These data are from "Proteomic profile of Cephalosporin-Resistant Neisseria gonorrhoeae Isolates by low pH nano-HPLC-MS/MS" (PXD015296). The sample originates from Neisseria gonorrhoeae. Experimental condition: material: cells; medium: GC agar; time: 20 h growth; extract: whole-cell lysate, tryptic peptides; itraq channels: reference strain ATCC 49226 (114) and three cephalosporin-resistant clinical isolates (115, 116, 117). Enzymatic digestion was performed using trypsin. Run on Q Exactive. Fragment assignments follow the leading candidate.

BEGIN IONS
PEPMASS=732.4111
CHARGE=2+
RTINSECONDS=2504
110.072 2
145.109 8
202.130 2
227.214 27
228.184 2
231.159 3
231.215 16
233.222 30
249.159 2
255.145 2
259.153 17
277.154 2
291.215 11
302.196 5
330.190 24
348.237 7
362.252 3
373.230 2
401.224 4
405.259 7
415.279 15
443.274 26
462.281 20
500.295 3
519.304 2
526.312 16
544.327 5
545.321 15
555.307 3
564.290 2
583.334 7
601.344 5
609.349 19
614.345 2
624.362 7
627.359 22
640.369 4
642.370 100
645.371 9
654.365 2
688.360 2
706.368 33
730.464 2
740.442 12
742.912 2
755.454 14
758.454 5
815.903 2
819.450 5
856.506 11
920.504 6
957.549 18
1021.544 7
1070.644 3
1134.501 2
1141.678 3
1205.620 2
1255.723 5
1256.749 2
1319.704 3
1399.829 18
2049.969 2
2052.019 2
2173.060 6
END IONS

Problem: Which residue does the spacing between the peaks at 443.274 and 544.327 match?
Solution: The gap is 101.053, which matches threonine (T), residue mass 101.048.

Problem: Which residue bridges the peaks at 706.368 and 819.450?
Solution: They sit 113.082 apart, and that matches leucine or isoleucine (L/I) (residue mass 113.084).

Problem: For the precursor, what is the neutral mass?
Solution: The expression (m/z − 1.00728) × 2 evaluates to 1462.808 Da.

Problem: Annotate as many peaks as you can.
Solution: 291.215 y1, 348.237 y2, 405.259 y3, 462.281 y4, 706.368 y6, 819.450 y7, 920.504 y8, 1021.544 y9, 259.153 b1, 330.190 b2, 443.274 b3, 544.327 b4, 645.371 b5, 758.454 b6, 545.321 y5-64, 642.370 y6-64, 755.454 y7-64, 856.506 y8-64, 957.549 y9-64, 1141.678 y11-64, 526.312 b4-18, 627.359 b5-18, 740.442 b6-18, 231.159 a1, 302.196 a2, 415.279 a3, 730.464 a6, 145.109 intact tag

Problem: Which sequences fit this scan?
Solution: [+144.1021]-NALTTLPM[+15.9949]GGGK[+144.1021] (confidence 0.99)

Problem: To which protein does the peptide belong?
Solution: Glutamate dehydrogenase (gdhA_1, A0AB74EEY7), residues 114 to 125 (not unique: other genes encoding it, 2).

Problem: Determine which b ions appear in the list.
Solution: b1, b2, b3, b4, b5 and b6.

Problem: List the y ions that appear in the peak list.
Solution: y1, y2, y3, y4, y6, y7, y8 and y9.

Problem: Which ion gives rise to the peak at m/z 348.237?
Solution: Assignment for m/z 348.237: y2, i.e. the last 2 residues (GK), charge 1+.